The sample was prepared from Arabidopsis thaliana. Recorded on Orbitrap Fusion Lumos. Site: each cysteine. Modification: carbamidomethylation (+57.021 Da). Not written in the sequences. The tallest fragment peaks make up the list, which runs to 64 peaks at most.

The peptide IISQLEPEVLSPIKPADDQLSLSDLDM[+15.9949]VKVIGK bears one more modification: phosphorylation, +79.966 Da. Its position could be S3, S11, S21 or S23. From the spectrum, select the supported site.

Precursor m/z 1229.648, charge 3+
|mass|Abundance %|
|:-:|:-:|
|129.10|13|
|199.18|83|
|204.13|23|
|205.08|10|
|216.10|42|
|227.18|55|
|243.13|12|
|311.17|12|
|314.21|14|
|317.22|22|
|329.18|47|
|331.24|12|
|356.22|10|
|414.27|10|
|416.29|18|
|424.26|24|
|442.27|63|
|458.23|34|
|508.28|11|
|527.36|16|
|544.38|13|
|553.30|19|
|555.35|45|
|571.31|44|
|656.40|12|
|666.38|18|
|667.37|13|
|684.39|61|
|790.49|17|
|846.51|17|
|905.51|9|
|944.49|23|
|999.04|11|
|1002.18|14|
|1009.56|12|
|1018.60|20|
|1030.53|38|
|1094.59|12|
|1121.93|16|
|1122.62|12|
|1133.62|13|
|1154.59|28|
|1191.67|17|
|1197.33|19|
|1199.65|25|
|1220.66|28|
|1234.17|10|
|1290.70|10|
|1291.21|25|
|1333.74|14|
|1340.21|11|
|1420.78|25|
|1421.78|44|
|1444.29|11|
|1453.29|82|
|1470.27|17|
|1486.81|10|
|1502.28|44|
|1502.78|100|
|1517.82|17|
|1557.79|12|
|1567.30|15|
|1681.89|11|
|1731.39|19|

For b4 at 442.27, b5 at 555.35 and b6 at 684.39, S11 gives a match and placement on S3 gives none. There is a fit between y19²⁺ at 1030.53, y22²⁺ at 1199.65 and y13 at 1420.78 and S11, and none between y19²⁺ at 1030.53, y22²⁺ at 1199.65 and y13 at 1420.78 and S21. The fragment evidence, y19²⁺ at 1030.53, y22²⁺ at 1199.65 and y11 at 1220.66, agrees with S11 but not with S23. Position of the modification: S11. Written out: IISQLEPEVLS[+79.9663]PIKPADDQLSLSDLDM[+15.9949]VKVIGK.

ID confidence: firm, 99%
Annotation: y2 (204.13); y3 (317.22); y4 (416.29); y5 (544.38); y7 (790.49); y8 (905.51); y9 (1018.60); y10 (1133.62); y11 (1220.66); y12 (1333.74); y12²⁺ (667.37); y13 (1420.78); y19²⁺ (1030.53); y20²⁺ (1094.59); y22²⁺ (1199.65); y27²⁺ (1502.28); b2 (227.18); b3 (314.21); b4 (442.27); b5 (555.35); b6 (684.39); b9 (1009.56); y1-H2O (129.10); y5-NH3 (527.36); y24-H3PO4²⁺ (1290.70); y27-H3PO4²⁺ (1453.29); y27-CH4SO²⁺ (1470.27); y28-H3PO4²⁺ (1517.82); y28-H2O²⁺ (1557.79); y31-H3PO4²⁺ (1681.89); b4-H2O (424.26); b6-H2O (666.38); b11-H3PO4 (1191.67); a2 (199.18); a4 (414.27); a6 (656.40); internal-SQ (216.10); internal-LE (243.13); internal-ISQ-H2O (311.17); internal-ISQ (329.18); internal-SQLE (458.23); y24-H3PO4²⁺+i (1291.21); y27²⁺+i (1502.78)